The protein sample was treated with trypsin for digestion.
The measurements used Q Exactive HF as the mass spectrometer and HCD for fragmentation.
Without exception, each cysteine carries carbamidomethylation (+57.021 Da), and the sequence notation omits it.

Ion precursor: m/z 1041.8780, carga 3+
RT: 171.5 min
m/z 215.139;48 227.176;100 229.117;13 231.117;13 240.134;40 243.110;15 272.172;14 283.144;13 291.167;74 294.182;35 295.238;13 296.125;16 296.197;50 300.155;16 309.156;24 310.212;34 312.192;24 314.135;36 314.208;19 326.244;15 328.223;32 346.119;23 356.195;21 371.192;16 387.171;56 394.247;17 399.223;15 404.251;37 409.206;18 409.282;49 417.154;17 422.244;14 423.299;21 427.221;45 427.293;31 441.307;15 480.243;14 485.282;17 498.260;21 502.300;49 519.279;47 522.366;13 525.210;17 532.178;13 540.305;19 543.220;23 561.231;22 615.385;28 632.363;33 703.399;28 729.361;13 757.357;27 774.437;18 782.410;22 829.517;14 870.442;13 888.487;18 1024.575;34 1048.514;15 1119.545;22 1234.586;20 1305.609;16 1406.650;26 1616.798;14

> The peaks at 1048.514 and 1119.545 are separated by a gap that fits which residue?
The separation is 71.031, consistent with alanine (A) at residue mass 71.037.

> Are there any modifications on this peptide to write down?
Yes, it is modified: oxidation on M9.

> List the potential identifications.
1. LLVTLPAAM(+15.99)SSPVPNPLTADACNAALDLSGK: high, 99%

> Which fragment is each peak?
* 291.167 = y3
* 404.251 = y4
* 519.279 = y5
* 632.363 = y6
* 703.399 = y7
* 774.437 = y8
* 888.487 = y9
* 1048.514 = y10
* 1119.545 = y11
* 1234.586 = y12
* 1305.609 = y13
* 1406.650 = y14
* 1616.798 = y16
* 227.176 = b2
* 326.244 = b3
* 427.293 = b4
* 409.282 = b4-H2O
* 522.366 = b5-H2O
* 240.134 = internal PAA
* 294.182 = internal PVP
* 296.197 = internal LVT-H2O
* 300.155 = internal ALD
* 309.156 = internal PNP
* 312.192 = internal TLP
* 314.208 = internal LVT
* 346.119 = internal ACN
* 371.192 = internal SSPV
* 387.171 = internal PAAM(+15.99)
* 417.154 = internal ACNA
* 422.244 = internal PNPL
* 498.260 = internal PLTAD
* 561.231 = internal PAAM(+15.99)SS